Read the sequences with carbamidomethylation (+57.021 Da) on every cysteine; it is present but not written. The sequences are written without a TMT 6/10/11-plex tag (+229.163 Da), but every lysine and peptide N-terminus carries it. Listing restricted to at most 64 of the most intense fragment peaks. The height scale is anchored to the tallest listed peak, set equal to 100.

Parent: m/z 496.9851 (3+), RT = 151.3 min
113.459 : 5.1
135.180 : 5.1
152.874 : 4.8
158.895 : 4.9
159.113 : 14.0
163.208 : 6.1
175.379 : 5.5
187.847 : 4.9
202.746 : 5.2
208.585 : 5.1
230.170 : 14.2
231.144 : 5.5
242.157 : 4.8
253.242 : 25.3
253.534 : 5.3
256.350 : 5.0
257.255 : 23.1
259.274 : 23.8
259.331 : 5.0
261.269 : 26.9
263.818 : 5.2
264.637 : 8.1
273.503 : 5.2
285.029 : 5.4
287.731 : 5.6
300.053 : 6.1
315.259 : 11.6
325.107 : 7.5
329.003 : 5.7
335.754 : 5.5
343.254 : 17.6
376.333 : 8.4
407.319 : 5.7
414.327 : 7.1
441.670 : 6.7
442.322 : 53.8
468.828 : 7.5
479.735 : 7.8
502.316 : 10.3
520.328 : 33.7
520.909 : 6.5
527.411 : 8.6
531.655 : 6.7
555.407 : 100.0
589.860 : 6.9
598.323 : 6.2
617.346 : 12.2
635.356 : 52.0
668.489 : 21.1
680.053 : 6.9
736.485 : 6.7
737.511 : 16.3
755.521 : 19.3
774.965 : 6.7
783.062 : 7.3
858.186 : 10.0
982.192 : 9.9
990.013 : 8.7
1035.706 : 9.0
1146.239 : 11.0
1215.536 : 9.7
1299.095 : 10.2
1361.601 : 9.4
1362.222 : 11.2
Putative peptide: LVLISVDGSK
How sure: 99%
Explained intensity: 47% | Cleavages seen: 7 of 9 | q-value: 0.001 | Taxon: Mytilus galloprovincialis | Neutral mass: 1487.933 Da | Order taken from the database: G8-K10
Peak labels:
230.17 tag ion
315.26 a1
343.25 b1
414.33 a2
442.32 b2
502.32 y3-H2O
520.33 y3
527.41 a3
555.41 b3
617.35 y4-H2O
635.36 y4
668.49 b4
737.51 b5-H2O
755.52 b5

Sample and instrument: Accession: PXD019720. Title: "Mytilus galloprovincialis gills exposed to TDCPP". The sample analysed here came from Mytilus galloprovincialis. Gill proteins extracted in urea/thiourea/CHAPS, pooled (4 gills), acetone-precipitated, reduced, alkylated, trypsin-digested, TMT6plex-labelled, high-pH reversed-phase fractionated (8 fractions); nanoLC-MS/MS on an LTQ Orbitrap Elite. Cleavage enzyme: trypsin. Instrument of acquisition: LTQ Orbitrap Elite.